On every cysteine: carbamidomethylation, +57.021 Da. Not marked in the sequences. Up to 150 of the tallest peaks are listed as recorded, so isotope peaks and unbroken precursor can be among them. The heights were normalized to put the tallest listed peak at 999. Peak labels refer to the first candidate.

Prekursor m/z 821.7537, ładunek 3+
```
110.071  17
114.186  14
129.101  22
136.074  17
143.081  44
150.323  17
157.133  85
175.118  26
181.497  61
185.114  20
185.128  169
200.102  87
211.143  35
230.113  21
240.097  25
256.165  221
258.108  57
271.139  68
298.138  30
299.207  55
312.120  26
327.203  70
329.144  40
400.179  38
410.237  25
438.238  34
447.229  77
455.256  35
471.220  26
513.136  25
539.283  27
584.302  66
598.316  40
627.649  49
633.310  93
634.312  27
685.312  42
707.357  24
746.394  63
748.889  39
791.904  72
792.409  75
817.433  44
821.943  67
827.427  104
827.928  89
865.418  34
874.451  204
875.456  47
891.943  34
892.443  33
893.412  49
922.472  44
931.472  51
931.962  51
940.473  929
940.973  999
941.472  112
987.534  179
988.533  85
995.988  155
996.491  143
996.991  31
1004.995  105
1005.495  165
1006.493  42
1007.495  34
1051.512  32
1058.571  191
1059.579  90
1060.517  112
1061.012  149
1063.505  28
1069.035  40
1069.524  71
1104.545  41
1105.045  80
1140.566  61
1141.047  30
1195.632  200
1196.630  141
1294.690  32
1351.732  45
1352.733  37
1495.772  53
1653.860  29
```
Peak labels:
ion	m/z
imm. H	110.071
internal AA	143.081
a2+	157.133
y1+	175.118
b2+	185.128
internal AQ	200.102
internal QE-CO	230.113
internal QE-H2O	240.097
b3+	256.165
internal QE	258.108
internal AAQ	271.139
internal PEA	298.138
a4+	299.207
b4+	327.203
internal AQE	329.144
internal AAQE	400.179
b5-NH3+	438.238
y5+	447.229
b5+	455.256
b6+	584.302
y12++	598.316
y6+	633.310
y6+ M+1	634.312
y7+	746.394
y17++	791.904
y17++ M+1	792.409
y8+	817.433
y18++	827.427
y18++ M+1	827.928
y9+	874.451
y9+ M+1	875.456
y19++	891.943
y19++ M+1	892.443
y20-H2O++	931.472
y20-NH3++	931.962
y20++	940.473
y20++ M+1	940.973
y20++ M+2	941.472
y10+	987.534
y10+ M+1	988.533
y21-H2O++	995.988
y21-H2O++ M+1	996.491
y21-H2O++ M+2	996.991
y21++	1004.995
y21++ M+1	1005.495
y11+	1058.571
y11+ M+1	1059.579
y22-NH3++	1060.517
y22-NH3++ M+1	1061.012
y22++	1069.035
y23++	1104.545
y23++ M+1	1105.045
y12+	1195.632
y12+ M+1	1196.630
y13+	1294.690
y14+	1351.732
y14+ M+1	1352.733
y16+	1495.772
y18+	1653.860
ID: LAAAQEPEASGSGVHALGALWGGASR
How sure: near certain
Modified residues: none | Calculated monoisotopic mass: 2462.2302 Da | From protein: Uncharacterized protein (TGME49_207370, S8GKV7) | Organism: Toxoplasma gondii | Measured neutral mass: 2462.239 Da | Residues whose order the peaks leave open: L1-A2, G11-S12, G22-S25

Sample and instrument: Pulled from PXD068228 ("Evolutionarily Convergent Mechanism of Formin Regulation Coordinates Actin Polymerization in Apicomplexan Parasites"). The sample was taken from Toxoplasma gondii ME49. Recorded for this sample: strain: ME49; extract: in-gel tryptic digest. The digest was prepared with trypsin. Which instrument? Orbitrap Eclipse.